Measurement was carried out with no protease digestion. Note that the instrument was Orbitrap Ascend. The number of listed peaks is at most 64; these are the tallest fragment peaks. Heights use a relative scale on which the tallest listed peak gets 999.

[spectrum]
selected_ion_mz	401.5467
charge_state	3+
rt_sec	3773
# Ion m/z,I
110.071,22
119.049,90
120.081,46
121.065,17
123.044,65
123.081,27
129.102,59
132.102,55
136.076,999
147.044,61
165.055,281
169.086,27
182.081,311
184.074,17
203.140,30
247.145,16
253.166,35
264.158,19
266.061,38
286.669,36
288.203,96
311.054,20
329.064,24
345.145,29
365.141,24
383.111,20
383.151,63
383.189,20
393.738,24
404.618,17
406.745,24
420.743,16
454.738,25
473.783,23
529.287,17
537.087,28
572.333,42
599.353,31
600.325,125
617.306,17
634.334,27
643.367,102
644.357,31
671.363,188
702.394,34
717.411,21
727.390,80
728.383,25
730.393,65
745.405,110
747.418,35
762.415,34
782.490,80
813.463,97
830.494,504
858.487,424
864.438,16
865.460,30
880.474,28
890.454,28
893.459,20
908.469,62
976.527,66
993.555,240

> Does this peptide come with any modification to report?
No.

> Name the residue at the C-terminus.
Y = tyrosine.

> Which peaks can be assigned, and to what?
  182.081 y_1
  345.145 y_2
  644.357 b_5
  745.405 b_6
  858.487 b_7
  727.390 b_6-H2O
  728.383 b_6-NH3
  420.743 b_7-H2O(2+)
  717.411 a_6
  830.494 a_7
  136.076 Imm-Y

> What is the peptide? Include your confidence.
KMLRDTLYY (0.98)

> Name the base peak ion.
The ion observed at m/z 136.076 is Imm-Y. It represents the immonium ion of tyrosine.

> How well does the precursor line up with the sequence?
theoretical_mz=401.5461; error=+1.4 ppm.

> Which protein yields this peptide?
Phosphatidylinositol 4-kinase alpha (PI4KA, P42356), residues 379 to 387.